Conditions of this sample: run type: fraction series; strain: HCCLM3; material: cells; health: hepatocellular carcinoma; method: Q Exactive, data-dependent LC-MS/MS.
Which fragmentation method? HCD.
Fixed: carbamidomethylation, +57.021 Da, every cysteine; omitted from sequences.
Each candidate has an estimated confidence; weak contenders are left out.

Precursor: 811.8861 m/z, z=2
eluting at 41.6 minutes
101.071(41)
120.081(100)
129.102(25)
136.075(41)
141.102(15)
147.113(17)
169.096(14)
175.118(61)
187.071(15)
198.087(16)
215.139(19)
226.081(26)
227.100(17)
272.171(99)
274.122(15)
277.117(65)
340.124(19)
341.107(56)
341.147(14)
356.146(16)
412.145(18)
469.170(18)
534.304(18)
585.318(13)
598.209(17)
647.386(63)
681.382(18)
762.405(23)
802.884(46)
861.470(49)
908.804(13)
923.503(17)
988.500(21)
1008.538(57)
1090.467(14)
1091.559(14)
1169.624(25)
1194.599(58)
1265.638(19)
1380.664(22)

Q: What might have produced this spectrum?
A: QNDAGEFVDLYVPR
ID confidence: strong

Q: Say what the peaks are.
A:
a(1): 101.07
F immonium: 120.08
Y immonium: 136.08
y(1): 175.12
internal DA: 187.07
b(2)-NH3: 226.08
y(2): 272.17
internal EF: 277.12
b(3)-H2O: 340.12
b(3)-NH3: 341.11
b(4)-NH3: 412.15
b(5)-NH3: 469.17
y(4): 534.30
b(6)-NH3: 598.21
y(5): 647.39
y(6): 762.41
prec-H2O²⁺: 802.88
y(7): 861.47
y(8): 1008.54
y(10): 1194.60
y(11): 1265.64
y(12): 1380.66

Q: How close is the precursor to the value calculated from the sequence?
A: The theoretical m/z is 811.8941, which gives an error of -9.8 ppm.

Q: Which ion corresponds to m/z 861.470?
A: mz=861.470; ion=y(7); description=the last 7 residues (VDLYVPR), charge 1+